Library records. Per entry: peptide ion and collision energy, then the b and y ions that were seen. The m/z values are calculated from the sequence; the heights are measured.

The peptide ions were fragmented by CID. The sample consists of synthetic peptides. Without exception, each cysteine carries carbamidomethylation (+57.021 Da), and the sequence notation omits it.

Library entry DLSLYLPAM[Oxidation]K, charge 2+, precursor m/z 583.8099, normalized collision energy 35
229.118 9 b2
288.165 1 y5++
294.148 1 y2
316.150 10 b3
365.185 2 y3
369.696 1 y6++
426.238 1 y7++
429.234 12 b4
462.238 100 y4
469.754 12 y8++
526.296 1 y9++
575.322 59 y5
592.298 12 b5
705.382 70 b6
738.385 71 y6
802.435 1 b7
851.470 16 y7
873.472 1 b8
938.502 26 y8
1020.507 6 b9
1051.586 1 y9

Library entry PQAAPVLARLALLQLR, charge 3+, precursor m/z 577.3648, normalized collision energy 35
175.119 1 y1
226.119 7 b2
265.176 1 y4++
288.203 1 y2
297.156 4 b3
321.719 1 y5++
357.237 1 y6++
368.193 3 b4
416.262 1 y3
452.772 1 b9++
465.246 1 b5
491.830 1 y8++
509.314 1 b10++
527.348 1 y9++
529.346 1 y4
544.832 1 b11++
564.314 2 b6
583.890 2 y10++
601.374 1 b12++
633.424 1 y11++
642.430 1 y5
657.916 1 b13++
677.398 1 b7
681.951 39 y12++
713.467 1 y6
717.469 20 y13++
748.435 1 b8
752.988 100 y14++
778.488 1 b15++
817.017 21 y15++
826.551 1 y7
904.536 1 b9
982.652 1 y8
1017.620 1 b10
1053.689 1 y9
1088.657 1 b11
1201.742 1 b12
1314.826 1 b13
1442.884 1 b14

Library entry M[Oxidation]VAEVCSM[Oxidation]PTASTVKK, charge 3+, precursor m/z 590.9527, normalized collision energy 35
238.166 1 y4++
247.111 5 b2
275.208 1 y2
317.200 1 y6++
318.148 4 b3
367.724 1 y7++
374.276 1 y3
416.250 5 y8++
447.191 2 b4
475.324 1 y4
489.768 1 y9++
533.284 4 y10++
546.259 3 b5
562.356 1 y5
613.299 14 y11++
633.393 1 y6
662.834 12 y12++
706.290 2 b6
727.355 21 y13++
734.441 1 y7
762.873 100 y14++
793.322 1 b7
812.408 6 y15++
812.873 6 b15++
831.493 10 y8
940.357 1 b8
978.529 1 y9
1065.561 1 y10
1138.458 1 b10
1209.495 1 b11
1225.592 1 y11
1397.575 1 b13
1496.643 1 b14

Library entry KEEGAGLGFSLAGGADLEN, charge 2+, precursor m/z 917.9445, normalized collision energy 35
258.145 1 b2
262.103 1 y2
375.187 4 y3
387.187 4 b3
444.209 1 b4
445.224 1 b9++
490.214 5 y4
515.246 16 b5
545.282 1 b11++
561.251 2 y5
572.267 6 b6
609.312 1 b13++
618.273 5 y6
673.341 2 b15++
675.294 35 y7
685.352 49 b7
730.854 17 b16++
742.373 12 b8
746.332 37 y8
787.396 18 b17++
851.918 74 b18++
859.416 16 y9
889.441 56 b9
946.448 24 y10
976.473 18 b10
1089.557 59 b11
1093.516 8 y11
1150.537 33 y12
1160.595 100 b12
1217.616 20 b13
1263.622 8 y13
1274.638 10 b14
1320.643 15 y14
1345.675 27 b15
1391.680 2 y15
1448.702 6 y16
1460.702 15 b16
1573.786 19 b17
1577.744 4 y17
1702.828 1 b18

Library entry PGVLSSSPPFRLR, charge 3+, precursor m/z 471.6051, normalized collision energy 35
155.081 11 b2
175.119 1 y1
254.150 23 b3
288.203 1 y2
296.190 1 y4++
344.716 1 y5++
367.234 8 b4
393.243 8 y6++
436.759 8 y7++
444.304 1 y3
454.266 4 b5
480.275 19 y8++
523.791 63 y9++
541.298 1 b6
563.306 1 b11++
580.333 67 y10++
591.373 1 y4
619.848 2 b12++
628.330 1 b7
629.867 29 y11++
658.378 100 y12++
688.425 1 y5
725.383 1 b8
785.478 1 y6
872.510 1 y7
959.542 1 y8
1046.574 1 y9
1159.658 1 y10

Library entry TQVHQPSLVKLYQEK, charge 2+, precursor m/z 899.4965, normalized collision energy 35
276.155 1 y2
329.182 1 b3
404.214 2 y3
446.238 1 b8++
454.266 1 y7++
466.241 10 b4
495.772 1 b9++
510.808 1 y8++
554.324 1 y9++
567.277 9 y4
594.299 35 b5
602.850 1 y10++
616.362 1 b11++
666.880 1 y11++
680.361 7 y5
691.352 2 b6
697.893 2 b12++
735.409 18 y12++
761.922 4 b13++
778.384 3 b7
784.943 15 y13++
808.456 12 y6
826.444 8 b14++
848.973 2 y14++
891.468 9 b8
907.525 3 y7
990.537 14 b9
1020.609 2 y8
1107.641 3 y9
1118.632 4 b10
1204.694 100 y10
1231.716 2 b11
1332.752 10 y11
1394.779 6 b12
1469.811 4 y12
1522.838 3 b13
1568.880 1 y13
1651.880 1 b14

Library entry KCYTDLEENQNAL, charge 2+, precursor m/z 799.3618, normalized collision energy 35
289.133 1 b2
317.182 2 y3
391.181 1 b6++
445.241 2 y4
452.196 3 b3
520.224 1 b8++
553.244 5 b4
559.283 7 y5
577.245 1 b9++
641.274 4 b10++
668.271 15 b5
688.326 10 y6
698.296 18 b11++
733.814 100 b12++
781.355 28 b6
817.369 8 y7
910.398 25 b7
930.453 6 y8
1039.440 18 b8
1045.480 3 y9
1146.527 3 y10
1153.483 7 b9
1281.542 8 b10
1309.591 1 y11
1395.584 1 b11
1466.622 1 b12
1469.621 1 y12

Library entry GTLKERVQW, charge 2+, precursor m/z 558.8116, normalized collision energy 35
159.076 2 b2
205.097 24 y1
272.160 10 b3
294.666 1 y4++
333.156 8 y2
343.203 25 b6++
359.188 3 y5++
392.737 7 b7++
400.255 4 b4
423.235 32 y6++
432.224 3 y3
456.767 100 b8++
479.777 45 y7++
529.298 33 b5
530.301 38 y8++
588.325 25 y4
685.399 13 b6
717.368 72 y5
784.468 22 b7
845.463 21 y6
912.526 26 b8
958.547 8 y7

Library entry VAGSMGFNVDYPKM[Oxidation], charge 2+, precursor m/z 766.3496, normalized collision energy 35
228.134 1 b3
294.148 7 y2
315.166 2 b4
391.201 100 y3
446.207 7 b5
503.228 1 b6
515.239 1 y8++
554.264 45 y4
609.270 4 y10++
650.297 8 b7
652.786 4 y11++
669.291 35 y5
681.297 25 y12++
683.827 2 b13++
716.815 7 y13++
863.408 15 b9
882.403 30 y7
978.435 40 b10
1029.471 16 y8
1086.492 50 y9
1141.498 82 b11
1217.533 15 y10
1238.551 3 b12
1304.565 2 y11
1361.586 7 y12
1366.646 6 b13
1432.624 1 y13